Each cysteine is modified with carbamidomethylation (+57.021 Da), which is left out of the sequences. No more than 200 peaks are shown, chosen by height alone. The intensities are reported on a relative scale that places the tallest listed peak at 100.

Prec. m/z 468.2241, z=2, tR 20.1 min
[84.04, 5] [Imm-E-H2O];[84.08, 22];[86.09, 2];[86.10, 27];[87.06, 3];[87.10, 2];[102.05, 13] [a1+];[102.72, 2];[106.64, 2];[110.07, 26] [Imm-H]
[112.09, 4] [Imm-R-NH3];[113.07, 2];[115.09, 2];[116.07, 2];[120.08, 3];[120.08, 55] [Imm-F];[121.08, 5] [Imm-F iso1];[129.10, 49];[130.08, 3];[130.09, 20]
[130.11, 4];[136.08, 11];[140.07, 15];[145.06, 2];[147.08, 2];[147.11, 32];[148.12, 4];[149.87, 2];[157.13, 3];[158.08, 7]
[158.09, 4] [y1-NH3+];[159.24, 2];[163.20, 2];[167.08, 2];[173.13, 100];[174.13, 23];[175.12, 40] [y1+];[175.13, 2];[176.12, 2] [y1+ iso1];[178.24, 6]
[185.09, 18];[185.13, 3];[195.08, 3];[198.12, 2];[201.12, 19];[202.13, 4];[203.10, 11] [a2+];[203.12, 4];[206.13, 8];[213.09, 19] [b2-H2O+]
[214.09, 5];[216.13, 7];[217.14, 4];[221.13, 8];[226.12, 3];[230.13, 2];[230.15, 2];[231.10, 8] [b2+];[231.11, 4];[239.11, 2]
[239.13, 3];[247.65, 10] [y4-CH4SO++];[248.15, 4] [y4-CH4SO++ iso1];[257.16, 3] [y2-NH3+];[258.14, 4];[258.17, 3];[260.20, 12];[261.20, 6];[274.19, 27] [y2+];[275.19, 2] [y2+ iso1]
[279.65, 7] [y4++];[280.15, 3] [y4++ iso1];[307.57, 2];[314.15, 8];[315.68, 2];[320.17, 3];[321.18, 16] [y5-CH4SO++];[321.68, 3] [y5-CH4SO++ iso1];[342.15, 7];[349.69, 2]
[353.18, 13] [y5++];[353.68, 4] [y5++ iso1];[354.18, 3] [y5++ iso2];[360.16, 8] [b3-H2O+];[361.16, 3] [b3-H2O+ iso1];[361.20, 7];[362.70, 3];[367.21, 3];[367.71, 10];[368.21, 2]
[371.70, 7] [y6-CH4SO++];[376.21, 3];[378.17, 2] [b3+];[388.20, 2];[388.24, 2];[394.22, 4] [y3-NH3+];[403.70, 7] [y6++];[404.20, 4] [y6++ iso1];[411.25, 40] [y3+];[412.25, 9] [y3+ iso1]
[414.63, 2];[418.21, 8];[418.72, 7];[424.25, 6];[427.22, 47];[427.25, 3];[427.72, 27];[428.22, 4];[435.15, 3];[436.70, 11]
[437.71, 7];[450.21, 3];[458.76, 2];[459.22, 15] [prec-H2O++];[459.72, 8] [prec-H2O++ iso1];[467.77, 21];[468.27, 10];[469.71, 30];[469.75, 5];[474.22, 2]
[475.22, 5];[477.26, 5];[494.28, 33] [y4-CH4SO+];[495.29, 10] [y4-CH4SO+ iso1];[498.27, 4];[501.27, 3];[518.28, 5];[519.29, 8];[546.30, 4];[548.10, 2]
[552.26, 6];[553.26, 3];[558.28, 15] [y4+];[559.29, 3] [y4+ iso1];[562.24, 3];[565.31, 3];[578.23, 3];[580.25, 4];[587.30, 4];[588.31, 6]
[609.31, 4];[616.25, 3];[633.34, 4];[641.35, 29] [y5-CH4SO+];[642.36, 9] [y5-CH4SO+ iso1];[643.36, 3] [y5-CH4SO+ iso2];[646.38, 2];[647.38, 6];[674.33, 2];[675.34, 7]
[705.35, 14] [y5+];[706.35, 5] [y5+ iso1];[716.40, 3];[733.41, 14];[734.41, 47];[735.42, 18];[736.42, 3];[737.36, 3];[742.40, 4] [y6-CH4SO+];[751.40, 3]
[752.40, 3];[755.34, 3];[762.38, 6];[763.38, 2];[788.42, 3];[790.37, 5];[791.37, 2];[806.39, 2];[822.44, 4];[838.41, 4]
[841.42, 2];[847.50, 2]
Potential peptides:
1. ETFM(ox)HVR (prob. 99%)
PTMs: oxidation on M4 | Intensity explained: 35% | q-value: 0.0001 | Precursor neutral mass: 934.434 Da | Order taken from the database: none

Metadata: Sample source (organism): Prevotella intermedia ATCC 25611 = DSM 20706. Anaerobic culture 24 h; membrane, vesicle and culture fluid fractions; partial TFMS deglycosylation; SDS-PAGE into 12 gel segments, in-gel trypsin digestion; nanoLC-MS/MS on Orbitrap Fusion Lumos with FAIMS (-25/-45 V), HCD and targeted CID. Conditions of this sample: strain: ATCC 25611; medium: brain-heart infusion and tryptic soy broth with hemin, vitamin K and cysteine; time: 24 h growth. The protease here was trypsin. The instrument in this experiment was Orbitrap Fusion Lumos.